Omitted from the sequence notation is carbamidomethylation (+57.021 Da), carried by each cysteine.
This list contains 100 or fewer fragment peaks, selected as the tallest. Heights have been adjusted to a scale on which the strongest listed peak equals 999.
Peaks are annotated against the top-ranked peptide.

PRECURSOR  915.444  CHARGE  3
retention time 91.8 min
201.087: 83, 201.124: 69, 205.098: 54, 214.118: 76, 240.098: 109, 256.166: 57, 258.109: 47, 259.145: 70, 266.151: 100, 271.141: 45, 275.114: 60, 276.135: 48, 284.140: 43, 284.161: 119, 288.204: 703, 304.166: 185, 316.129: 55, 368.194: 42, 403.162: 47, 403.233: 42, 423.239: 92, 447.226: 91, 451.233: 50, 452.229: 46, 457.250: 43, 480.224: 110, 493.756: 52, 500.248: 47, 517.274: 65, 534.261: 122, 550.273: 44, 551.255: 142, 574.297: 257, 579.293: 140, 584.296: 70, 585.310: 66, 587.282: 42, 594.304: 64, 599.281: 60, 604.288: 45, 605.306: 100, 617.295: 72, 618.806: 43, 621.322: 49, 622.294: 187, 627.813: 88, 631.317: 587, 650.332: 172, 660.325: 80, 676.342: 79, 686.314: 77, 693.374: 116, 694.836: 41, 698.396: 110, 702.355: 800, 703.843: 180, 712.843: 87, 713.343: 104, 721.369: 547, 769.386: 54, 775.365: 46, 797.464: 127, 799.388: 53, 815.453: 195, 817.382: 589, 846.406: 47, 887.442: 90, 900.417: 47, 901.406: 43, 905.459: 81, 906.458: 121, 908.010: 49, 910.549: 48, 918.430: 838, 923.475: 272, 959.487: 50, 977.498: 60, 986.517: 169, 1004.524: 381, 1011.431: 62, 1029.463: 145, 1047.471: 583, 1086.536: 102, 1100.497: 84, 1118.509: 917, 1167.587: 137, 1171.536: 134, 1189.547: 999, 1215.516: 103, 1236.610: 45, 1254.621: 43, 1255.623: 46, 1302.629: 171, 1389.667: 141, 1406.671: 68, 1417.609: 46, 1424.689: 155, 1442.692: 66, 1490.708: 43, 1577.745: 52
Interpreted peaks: 201.09 -> int(AE), 201.12 -> int(SI), 205.10 -> int(GF), 214.12 -> int(AAA), 256.17 -> int(IAA), 266.15 -> int(PSV-H2O), 271.14 -> int(GAAA), 276.14 -> int(FGA), 284.16 -> int(PSV), 288.20 -> y2+, 304.17 -> b3+, 403.23 -> y3+, 423.24 -> a4+, 447.23 -> int(PSVY), 451.23 -> b4+, 500.25 -> y4-NH3+, 517.27 -> y4+, 534.26 -> int(PSVYS), 574.30 -> y5+, 579.29 -> b6+, 631.32 -> y6+, 650.33 -> b7+, 693.37 -> a8+, 702.36 -> y7+, 721.37 -> b8+, 817.38 -> y8+, 887.44 -> b10-H2O+, 900.42 -> y9-H2O+, 901.41 -> y9-NH3+, 905.46 -> b10+, 918.43 -> y9+, 986.52 -> b11-H2O+, 1004.52 -> b11+, 1029.46 -> y10-H2O+, 1047.47 -> y10+, 1100.50 -> y11-H2O+, 1118.51 -> y11+, 1167.59 -> b12+, 1171.54 -> y12-H2O+, 1189.55 -> y12+, 1236.61 -> b13-H2O+, 1254.62 -> b13+, 1255.62 -> b13+ 13C, 1302.63 -> y13+, 1389.67 -> y14+, 1424.69 -> b15-H2O+, 1442.69 -> b15+, 1490.71 -> y15+, 1577.75 -> y16+
Best hit: VGFFGAAAPSVYSTSIAAETDAGGNDLR
Reliability: very high
Runners-up: none
Chemical formula: C120H182N32O42 | Calculated monoisotopic mass: 2743.3089 Da | Bonds covered: 22 of 27 | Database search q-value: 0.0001 | Protein match: EGF-like domain-containing protein (CHLRE_15g635950v5, A0A2K3CWF9) | Species: Chlamydomonas reinhardtii

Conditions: The material is from Chlamydomonas reinhardtii. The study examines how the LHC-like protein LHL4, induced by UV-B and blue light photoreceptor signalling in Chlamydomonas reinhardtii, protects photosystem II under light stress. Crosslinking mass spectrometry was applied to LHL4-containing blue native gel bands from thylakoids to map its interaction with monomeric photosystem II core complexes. Digestion: trypsin. Acquisition instrument: Orbitrap Exploris 480.